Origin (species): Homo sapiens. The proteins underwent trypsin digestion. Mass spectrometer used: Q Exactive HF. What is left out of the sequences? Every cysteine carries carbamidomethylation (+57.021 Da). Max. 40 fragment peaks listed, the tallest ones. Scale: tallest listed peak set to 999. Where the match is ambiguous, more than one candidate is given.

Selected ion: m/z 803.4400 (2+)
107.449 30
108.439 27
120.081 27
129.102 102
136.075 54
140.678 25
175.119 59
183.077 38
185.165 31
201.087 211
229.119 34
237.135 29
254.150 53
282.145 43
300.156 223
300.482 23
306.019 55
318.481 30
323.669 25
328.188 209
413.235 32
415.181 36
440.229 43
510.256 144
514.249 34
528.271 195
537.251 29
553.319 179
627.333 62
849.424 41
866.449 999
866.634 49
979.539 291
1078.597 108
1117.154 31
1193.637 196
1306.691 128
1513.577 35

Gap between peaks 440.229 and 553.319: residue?
A gap of 113.090 fits leucine or isoleucine (L/I), residue mass 113.084.

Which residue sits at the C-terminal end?
R = arginine.

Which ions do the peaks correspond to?
- 175.12: y(1)
- 440.23: y(3)
- 553.32: y(4)
- 866.45: y(7)
- 979.54: y(8)
- 1078.60: y(9)
- 1193.64: y(10)
- 1306.69: y(11)
- 201.09: b(2)
- 300.16: b(3)
- 413.24: b(4)
- 528.27: b(5)
- 627.33: b(6)
- 849.42: y(7)-NH3
- 183.08: b(2)-H2O
- 282.15: b(3)-H2O
- 510.26: b(5)-H2O
- 229.12: LD internal
- 328.19: VLD internal

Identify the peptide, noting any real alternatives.
EAVLDVIPTDIHQR [0.90]

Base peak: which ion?
The signal at m/z 866.449 corresponds to y(7), namely the last 7 residues (PTDIHQR), charge 1+.

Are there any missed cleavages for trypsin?
None present.

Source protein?
Fructose-1,6-bisphosphatase 1 (FBP1, P09467), residues 301 to 314.